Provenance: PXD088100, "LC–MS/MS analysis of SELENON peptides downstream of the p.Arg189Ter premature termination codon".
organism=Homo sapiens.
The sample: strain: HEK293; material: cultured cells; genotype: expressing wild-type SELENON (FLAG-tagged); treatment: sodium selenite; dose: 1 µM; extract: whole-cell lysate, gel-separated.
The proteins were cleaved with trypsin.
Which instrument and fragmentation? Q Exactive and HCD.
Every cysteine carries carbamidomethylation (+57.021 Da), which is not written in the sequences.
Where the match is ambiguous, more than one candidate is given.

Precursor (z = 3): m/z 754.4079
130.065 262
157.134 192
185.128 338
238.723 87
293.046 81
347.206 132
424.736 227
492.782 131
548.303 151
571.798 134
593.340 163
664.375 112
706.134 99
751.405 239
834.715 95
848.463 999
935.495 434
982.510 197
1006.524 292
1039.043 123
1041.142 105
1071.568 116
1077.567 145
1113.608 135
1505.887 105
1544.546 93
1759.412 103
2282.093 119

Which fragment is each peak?
157.134: a2
185.128: b2
347.206: y3
424.736: y8 2+
548.303: b10-H2O 2+
593.340: y5
664.375: y6
751.405: y7
848.463: y8
935.495: y9
982.510: y19 2+
1006.524: y10
1039.043: y20 2+
1077.567: y11
1113.608: b10

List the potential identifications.
LALSGLRN[+0.9840]WTAAASPSAVFATR, probability 90%

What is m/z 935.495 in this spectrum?
Ion: y9. m/z: 935.495. Corresponds to the last 9 residues (SPSAVFATR), charge 1+.

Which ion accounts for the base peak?
The peak at m/z 848.463 is assigned to y8, which represents the last 8 residues (PSAVFATR), charge 1+.